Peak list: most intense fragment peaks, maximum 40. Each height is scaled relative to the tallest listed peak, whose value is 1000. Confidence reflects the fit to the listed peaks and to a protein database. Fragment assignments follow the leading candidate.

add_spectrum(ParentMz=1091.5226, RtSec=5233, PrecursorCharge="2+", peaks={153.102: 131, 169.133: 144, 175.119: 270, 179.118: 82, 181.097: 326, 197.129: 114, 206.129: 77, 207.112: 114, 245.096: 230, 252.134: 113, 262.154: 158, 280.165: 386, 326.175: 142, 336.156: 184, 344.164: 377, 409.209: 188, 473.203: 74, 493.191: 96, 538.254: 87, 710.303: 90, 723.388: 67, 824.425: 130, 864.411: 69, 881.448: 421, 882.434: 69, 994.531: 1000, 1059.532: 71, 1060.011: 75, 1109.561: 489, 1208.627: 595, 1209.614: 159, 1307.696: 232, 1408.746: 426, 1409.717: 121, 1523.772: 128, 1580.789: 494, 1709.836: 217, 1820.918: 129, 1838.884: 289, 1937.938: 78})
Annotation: 175.119 y1, 824.425 y8, 881.448 y9, 994.531 y10, 1109.561 y11, 1208.627 y12, 1307.696 y13, 1408.746 y14, 1523.772 y15, 1580.789 y16, 1709.836 y17, 1838.884 y18, 1937.938 y19, 245.096 b2, 344.164 b3, 473.203 b4, 181.097 b2-CH4SO, 280.165 b3-CH4SO, 409.209 b4-CH4SO, 538.254 b5-CH4SO, 710.303 b7-CH4SO, 169.133 internal PV-CO, 197.129 internal PV
Likeliest peptide: M(+15.99)PVEEGDTVVDLGTGSGYALR, 99%
Mods: oxidation on M1; Elemental formula: C92H148N24O35S; Mass error: +2.1 ppm; Explained intensity: 79%; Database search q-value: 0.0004; Order not fixed by the main ion series: M1-P2, T14-L20

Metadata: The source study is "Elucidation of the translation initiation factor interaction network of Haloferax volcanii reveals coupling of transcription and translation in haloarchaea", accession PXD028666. The sample was obtained from Haloferax volcanii. Conditions of this sample: material: cytoplasmic extract, nickel affinity eluate; extract: His6-tag co-affinity isolation, tryptic digest. Proteins were proteolysed with trypsin. Note that the data were acquired on LTQ Orbitrap Velos with HCD fragmentation.